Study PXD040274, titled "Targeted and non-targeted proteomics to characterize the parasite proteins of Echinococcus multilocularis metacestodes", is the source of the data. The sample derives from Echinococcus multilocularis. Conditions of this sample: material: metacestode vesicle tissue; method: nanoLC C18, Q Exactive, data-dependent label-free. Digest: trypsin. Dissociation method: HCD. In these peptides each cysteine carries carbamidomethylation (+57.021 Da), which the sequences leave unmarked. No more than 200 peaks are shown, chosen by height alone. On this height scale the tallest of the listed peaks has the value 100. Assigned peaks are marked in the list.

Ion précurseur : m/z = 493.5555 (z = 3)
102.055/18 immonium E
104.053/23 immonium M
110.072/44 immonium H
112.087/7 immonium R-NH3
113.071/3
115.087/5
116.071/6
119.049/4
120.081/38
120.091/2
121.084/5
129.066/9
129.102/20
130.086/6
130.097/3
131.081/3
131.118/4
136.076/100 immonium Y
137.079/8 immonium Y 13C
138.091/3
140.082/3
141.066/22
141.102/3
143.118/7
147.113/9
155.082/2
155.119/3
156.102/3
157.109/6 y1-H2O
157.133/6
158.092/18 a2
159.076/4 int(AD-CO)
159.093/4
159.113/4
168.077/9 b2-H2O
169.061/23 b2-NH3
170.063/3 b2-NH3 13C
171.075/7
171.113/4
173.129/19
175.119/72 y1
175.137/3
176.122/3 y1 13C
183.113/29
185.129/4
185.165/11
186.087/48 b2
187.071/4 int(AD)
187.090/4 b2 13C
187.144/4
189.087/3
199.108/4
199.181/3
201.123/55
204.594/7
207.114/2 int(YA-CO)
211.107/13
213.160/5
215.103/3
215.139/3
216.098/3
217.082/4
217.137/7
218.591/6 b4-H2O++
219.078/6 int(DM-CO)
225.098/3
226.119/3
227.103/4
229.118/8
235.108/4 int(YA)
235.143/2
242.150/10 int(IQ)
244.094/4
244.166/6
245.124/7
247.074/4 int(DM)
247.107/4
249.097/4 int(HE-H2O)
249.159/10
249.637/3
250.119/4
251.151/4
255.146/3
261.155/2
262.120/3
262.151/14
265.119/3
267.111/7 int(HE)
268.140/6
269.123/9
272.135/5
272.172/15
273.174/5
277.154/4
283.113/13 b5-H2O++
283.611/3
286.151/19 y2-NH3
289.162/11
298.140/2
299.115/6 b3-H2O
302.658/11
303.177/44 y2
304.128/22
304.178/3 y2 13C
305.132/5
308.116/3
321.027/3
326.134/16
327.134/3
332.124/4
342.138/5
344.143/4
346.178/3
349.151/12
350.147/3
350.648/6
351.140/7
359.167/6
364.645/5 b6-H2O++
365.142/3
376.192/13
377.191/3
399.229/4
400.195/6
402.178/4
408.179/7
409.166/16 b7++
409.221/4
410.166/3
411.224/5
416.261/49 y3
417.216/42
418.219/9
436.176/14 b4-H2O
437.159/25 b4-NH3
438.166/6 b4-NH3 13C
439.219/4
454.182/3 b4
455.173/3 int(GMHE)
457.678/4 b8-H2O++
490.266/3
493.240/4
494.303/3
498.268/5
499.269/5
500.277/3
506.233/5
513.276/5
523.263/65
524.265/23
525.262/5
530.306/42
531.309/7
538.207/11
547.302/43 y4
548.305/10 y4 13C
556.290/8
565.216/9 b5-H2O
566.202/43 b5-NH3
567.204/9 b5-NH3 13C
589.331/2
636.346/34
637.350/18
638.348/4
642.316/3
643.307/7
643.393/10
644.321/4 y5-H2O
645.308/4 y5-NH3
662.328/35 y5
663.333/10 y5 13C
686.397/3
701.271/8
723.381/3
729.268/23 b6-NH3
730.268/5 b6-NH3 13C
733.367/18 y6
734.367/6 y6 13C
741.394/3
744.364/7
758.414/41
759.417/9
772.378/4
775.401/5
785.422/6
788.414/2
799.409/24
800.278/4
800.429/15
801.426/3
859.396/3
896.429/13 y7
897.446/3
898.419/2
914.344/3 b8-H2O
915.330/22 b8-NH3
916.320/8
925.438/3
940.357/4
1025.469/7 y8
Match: QGMHEYADMIQR
Probability: 99%
Runners-up: none
Modified residues: none | Calculated mass: 1477.6442 Da | Cleavages seen: 9 of 11 | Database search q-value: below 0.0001 | Species: Echinococcus multilocularis | Residues whose order the peaks leave open: Q1-G2, M3-H4
Probable co-eluting peptide: ANYLFNSR (2+), giving 262.151: y2; 349.151: b3; 376.192: y3; 523.263: y4; 636.346: y5; 799.409: y6